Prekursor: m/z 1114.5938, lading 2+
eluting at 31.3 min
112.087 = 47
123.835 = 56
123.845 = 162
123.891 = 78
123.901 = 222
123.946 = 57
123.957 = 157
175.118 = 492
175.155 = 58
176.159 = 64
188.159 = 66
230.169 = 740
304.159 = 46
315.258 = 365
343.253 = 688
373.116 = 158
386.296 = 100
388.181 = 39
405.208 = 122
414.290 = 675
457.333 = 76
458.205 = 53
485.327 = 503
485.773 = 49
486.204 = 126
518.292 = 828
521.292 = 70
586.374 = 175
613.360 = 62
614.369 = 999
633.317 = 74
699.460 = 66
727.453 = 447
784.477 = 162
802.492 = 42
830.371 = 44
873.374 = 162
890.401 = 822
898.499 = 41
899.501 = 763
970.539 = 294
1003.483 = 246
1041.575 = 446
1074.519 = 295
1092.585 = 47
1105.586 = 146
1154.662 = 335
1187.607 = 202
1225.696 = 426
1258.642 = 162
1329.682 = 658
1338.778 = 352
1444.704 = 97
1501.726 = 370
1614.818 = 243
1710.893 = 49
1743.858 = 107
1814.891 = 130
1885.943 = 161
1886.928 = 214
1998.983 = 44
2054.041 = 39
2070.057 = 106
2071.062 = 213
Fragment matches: 175.118 y1 +R, 304.159 y2 +E, 405.208 y3 +T, 518.292 y4 +I, 633.317 y5 +D, 890.401 y7 +PC(cam), 1003.483 y8 +L, 1074.519 y9 +A, 1187.607 y10 +L, 1258.642 y11 +A, 1329.682 y12 +A, 1444.704 y13 +D, 1501.726 y14 +G, 1614.818 y15 +L, 1743.858 y16 +E, 1814.891 y17 +A, 1885.943 y18 +A, 343.253 b1 +(tmt)-L, 414.290 b2 +A, 485.327 b3 +A, 614.369 b4 +E, 727.453 b5 +L, 784.477 b6 +G, 899.501 b7 +D, 970.539 b8 +A, 1041.575 b9 +A, 1154.662 b10 +L, 1225.696 b11 +A, 1338.778 b12 +L, 1710.893 b15 +PC(cam)D, 388.181 y3-NH3, 873.374 y7-NH3, 315.258 a1, 386.296 a2, 457.333 a3, 586.374 a4, 699.460 a5, 1105.586 precursor-H2O^2, 373.116 internal PC(cam)D, 112.087 imm R-NH3, 230.169 tag ion
Leading candidate: (tmt)-LAAELGDAALALPC(cam)DITER, 99%
Modifications: a TMT 6/10/11-plex tag on the N-terminus and carbamidomethylation on C14
Elemental formula: C93[13C]4H163N24[15N]O32S
Calculated mass: 2227.1721 Da
Precursor error: +0.4 ppm
Explained intensity: 87%
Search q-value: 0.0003
Order taken from the database: P13-C14

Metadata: Biological source: Qipengyuania flava. The study asks how the cold-seep bacterium Erythrobacter flavus 21-3, which lacks the Sox complex, oxidises thiosulfate and makes zero-valent sulfur. TMT proteomics compared cells grown in 2216E medium with or without 40 mM thiosulfate, harvested at 18 h and 36 h, in three biological replicates. Candidate genes were then tested with knockout mutants. Proteolysis: trypsin. Recorded with HCD fragmentation (instrument: Q Exactive Plus).